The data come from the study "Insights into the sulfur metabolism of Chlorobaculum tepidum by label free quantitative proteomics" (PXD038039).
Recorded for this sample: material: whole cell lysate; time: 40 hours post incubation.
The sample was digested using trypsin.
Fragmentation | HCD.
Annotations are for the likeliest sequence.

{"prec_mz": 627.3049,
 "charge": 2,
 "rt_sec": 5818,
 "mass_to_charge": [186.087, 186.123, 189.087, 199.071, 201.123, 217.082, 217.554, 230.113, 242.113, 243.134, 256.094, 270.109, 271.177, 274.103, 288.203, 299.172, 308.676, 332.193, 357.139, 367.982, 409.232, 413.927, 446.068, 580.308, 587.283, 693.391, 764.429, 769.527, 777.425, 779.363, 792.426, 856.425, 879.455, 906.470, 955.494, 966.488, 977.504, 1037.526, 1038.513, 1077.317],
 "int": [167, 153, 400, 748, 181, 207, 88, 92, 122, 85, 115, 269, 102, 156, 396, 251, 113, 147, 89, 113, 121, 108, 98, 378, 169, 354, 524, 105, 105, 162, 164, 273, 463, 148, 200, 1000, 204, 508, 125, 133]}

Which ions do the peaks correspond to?
189.087 [a2] | 199.071 [b2-18] | 217.082 [b2] | 243.134 [int. EI] | 256.094 [int. ASD-18] | 270.109 [b3-18] | 271.177 [y2-17] | 274.103 [int. ASD] | 288.203 [y2] | 357.139 [b4-18] | 580.308 [y4] | 693.391 [y5] | 764.429 [y6] | 879.455 [y7] | 966.488 [y8] | 1037.526 [y9]

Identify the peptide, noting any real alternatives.
#1 DTASDALYEIR: 99%

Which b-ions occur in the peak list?
b2.

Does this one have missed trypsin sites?
Zero.